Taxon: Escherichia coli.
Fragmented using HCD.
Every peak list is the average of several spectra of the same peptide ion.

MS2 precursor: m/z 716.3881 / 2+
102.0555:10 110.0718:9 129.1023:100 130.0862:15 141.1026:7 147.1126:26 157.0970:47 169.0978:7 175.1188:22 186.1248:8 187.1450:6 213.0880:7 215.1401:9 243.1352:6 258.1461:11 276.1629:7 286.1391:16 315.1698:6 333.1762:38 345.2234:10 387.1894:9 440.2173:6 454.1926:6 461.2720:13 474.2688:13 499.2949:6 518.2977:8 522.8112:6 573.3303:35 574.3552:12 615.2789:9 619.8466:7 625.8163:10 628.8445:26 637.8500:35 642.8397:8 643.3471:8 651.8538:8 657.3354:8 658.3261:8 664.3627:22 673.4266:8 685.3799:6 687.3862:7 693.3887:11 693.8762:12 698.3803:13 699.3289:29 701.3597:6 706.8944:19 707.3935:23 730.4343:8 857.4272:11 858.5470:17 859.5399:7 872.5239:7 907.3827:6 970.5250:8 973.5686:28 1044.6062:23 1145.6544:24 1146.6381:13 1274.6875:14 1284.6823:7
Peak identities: 129.1023 a(2), 157.0970 b(2), 333.1762 y(3), 147.1126 y(1), 707.3935 parent-H2O(2+), 286.1391 b(3), 130.0862 y(1)-NH3, 461.2720 y(4), 1146.6381 y(10), 574.3552 y(5), 258.1461 a(3), 102.0555 imm. E, 387.1894 b(4), 643.3471 b(12)(2+), 673.4266 y(6), 859.5399 y(7), 315.1698 y(3)-H2O, 440.2173 b(5)-H2O
Call: GVETADK[+58.0055]VLKGEK (confident)
Modifications: carboxymethylation on K7
Formula: C61H106N16O23
Matched intensity: 39%
Bonds covered: 9 of 12
From protein: Ribose import binding protein RbsB (rbsB, P02925)
Residues: 269-281